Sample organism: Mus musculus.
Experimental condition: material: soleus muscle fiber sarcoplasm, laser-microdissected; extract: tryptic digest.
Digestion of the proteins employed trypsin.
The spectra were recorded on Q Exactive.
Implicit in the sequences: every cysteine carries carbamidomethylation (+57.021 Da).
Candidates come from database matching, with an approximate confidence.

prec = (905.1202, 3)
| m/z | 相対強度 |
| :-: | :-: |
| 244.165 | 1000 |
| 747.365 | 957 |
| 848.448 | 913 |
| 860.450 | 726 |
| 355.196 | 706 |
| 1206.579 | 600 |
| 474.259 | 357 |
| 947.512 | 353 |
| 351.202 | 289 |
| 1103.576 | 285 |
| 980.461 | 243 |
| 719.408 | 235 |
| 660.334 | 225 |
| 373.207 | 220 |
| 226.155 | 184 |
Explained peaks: y2 244.165, y6 747.365, b9 848.448, y7 860.450, y3-18 355.196, y10 1206.579, y4 474.259, b10 947.512, b4 351.202, b12-18 1103.576, b8 719.408, y5 660.334, y3 373.207, y2-18 226.155
Interpretation: PGPVTGPIEVSSVSAESCVLSWTEPK (very likely)
Mods: only the fixed ones | Chemical formula: C119H189N29O41S | Backbone bonds with an ion: 11 of 25 | From protein: Titin (Ttn, A2ASS6) | Position in protein: 30530-30555 | Order taken from the database: P1-V4, T5-I8, S11-E16, S17-V19, P25-K26